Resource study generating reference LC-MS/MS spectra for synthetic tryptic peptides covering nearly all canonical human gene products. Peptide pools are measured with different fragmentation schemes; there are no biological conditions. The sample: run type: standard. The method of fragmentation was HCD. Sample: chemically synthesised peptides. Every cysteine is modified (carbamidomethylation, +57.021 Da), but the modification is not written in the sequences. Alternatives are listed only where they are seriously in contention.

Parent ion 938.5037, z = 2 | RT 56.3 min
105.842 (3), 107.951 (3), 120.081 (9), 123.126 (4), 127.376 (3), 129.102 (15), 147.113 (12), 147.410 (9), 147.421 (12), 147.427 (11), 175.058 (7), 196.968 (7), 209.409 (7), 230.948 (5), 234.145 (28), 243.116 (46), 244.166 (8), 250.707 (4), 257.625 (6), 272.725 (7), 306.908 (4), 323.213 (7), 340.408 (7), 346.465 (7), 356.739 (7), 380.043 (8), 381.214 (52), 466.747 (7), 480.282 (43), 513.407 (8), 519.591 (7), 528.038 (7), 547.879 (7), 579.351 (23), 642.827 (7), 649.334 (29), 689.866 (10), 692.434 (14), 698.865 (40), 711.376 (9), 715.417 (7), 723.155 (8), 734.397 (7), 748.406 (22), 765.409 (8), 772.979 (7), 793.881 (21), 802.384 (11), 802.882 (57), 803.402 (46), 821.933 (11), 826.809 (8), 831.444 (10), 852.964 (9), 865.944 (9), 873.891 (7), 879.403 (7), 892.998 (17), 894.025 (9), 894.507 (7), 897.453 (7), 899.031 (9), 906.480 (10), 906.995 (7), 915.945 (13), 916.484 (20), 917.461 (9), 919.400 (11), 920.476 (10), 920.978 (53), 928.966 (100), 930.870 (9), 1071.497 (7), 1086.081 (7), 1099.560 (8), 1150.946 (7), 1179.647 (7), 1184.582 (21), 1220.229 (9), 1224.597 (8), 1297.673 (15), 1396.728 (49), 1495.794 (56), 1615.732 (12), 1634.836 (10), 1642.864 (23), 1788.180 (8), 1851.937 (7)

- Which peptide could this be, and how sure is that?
  FCTYTERLLLVVFSK - 0.99

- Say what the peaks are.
  1495.794	b12
381.214	y3
1396.728	b11
480.282	y4
698.865	b11++
649.334	b10++
234.145	y2
1642.864	b13
579.351	y5
748.406	b12++
1184.582	b9
129.102	y1-H2O
692.434	y6
147.113	y1
821.933	b13++
689.866	b11-H2O++
120.081	immonium F
1071.497	b8